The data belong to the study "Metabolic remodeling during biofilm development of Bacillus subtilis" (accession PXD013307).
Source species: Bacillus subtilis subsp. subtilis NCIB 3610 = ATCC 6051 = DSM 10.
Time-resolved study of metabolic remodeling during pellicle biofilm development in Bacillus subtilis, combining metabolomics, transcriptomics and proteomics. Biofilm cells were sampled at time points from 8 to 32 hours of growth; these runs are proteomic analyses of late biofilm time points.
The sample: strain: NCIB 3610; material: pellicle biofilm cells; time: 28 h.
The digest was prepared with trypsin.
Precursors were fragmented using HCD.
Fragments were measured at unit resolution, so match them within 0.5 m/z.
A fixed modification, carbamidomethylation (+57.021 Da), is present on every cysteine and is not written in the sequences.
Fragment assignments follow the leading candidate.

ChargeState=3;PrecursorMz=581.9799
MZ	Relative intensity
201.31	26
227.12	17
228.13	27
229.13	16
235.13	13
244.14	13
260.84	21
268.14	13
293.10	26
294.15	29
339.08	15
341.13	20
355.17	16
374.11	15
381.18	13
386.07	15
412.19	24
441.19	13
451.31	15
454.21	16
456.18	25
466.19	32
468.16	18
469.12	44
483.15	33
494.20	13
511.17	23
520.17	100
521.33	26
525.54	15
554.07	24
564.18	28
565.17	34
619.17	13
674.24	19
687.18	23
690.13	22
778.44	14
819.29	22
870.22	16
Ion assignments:
* 520.17 = y4
* 483.15 = b6
* 294.15 = y2
* 228.13 = b3
* 521.33 = y4 13C
* 819.29 = y7
* 690.13 = y6
* 260.84 = y4^2
* 341.13 = b8-H2O^2
* 619.17 = y5
Top candidate: AGVVGVESLIEAVPEM[+15.9949]K (90%)
PTMs: oxidation on M16
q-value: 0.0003
Protein: L-asparaginase 2 (ansZ, O34482)
Neutral mass: 1742.918 Da
Stretches of unproven order: A1-V3, V4-V6, E7-I10, P14-E15, M16-K17